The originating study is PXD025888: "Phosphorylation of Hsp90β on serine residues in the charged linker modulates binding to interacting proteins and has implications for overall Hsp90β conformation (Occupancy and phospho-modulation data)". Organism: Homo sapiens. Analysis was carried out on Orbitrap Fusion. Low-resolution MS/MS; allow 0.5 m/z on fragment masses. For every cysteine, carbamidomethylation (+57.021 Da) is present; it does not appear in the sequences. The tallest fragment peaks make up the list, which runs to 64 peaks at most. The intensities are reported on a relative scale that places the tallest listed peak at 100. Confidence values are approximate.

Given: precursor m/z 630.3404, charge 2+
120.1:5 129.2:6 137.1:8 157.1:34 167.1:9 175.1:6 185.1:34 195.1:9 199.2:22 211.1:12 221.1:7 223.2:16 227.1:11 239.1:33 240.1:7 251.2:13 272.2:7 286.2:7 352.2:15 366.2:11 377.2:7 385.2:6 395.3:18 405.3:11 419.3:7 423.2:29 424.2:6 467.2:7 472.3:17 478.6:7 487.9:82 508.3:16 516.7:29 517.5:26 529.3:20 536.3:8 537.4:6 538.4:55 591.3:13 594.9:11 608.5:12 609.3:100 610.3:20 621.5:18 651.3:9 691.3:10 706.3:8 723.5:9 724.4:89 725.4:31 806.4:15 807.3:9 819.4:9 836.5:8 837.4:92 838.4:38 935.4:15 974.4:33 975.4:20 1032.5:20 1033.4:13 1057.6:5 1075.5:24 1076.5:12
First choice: ALTHIDHSLSR(+10)
How sure: 0.99
Modified residues: a heavy SILAC label on R11
Elemental formula: C47[13C]6H88N14[15N]4O17
Calculated monoisotopic mass: 1258.6658 Da
Error: +0.4 ppm
Backbone bonds with an ion: 8 of 10
Species: Homo sapiens
Observed mass: 1258.666 Da
Residues the ladder does not order: L2-T3, S10-R11
Matched peaks: 157.1 a2+ | 167.1 b2-H2O+ or y1-H2O+ | 185.1 y1+ or b2+ | 272.2 y2+ | 286.2 b3+ | 385.2 y3+ | 395.3 a4+ | 405.3 b4-H2O+ | 419.3 y7++ | 423.2 b4+ | 424.2 b4+ isotope | 472.3 y4+ | 487.9 y8++ | 508.3 a5+ | 536.3 b5+ | 538.4 y9++ or b10++ | 591.3 y5-H2O+ | 594.9 y10++ | 609.3 y5+ | 610.3 y5+ isotope | 621.5 parent-H2O++ | 651.3 b6+ | 706.3 y6-H2O+ | 724.4 y6+ | 725.4 y6+ isotope | 819.4 y7-H2O+ | 837.4 y7+ | 838.4 y7+ isotope | 974.4 y8+ | 975.4 y8+ isotope | 1075.5 y9+ or b10+